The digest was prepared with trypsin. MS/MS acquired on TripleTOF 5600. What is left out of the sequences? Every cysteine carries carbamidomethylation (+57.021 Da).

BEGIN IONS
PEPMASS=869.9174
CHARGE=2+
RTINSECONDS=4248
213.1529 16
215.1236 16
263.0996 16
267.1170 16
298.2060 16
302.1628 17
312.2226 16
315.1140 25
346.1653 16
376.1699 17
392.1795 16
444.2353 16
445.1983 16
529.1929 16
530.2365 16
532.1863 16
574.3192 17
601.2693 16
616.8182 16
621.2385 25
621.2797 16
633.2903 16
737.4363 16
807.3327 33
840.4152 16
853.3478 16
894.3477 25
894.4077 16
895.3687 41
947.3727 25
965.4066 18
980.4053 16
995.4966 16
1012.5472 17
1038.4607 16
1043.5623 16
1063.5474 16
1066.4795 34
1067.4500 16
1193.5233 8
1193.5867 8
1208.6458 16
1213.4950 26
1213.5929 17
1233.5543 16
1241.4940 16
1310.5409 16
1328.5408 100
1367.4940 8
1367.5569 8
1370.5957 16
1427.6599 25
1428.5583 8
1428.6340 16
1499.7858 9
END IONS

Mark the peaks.
621.2385 is y5, 807.3327 is y6, 894.3477 is y7, 965.4066 is y8, 1213.4950 is y10, 1328.5408 is y11, 213.1529 is b2, 312.2226 is b3, 947.3727 is y8-18, 1310.5409 is y11-18, 298.2060 is int VVV

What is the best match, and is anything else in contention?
{"LVVVDFTASWCGPCK": "99%"}

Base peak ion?
Assignment for m/z 1328.5408: y11, i.e. the last 11 residues (DFTASWCGPCK), charge 1+.

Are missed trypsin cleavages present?
It has none.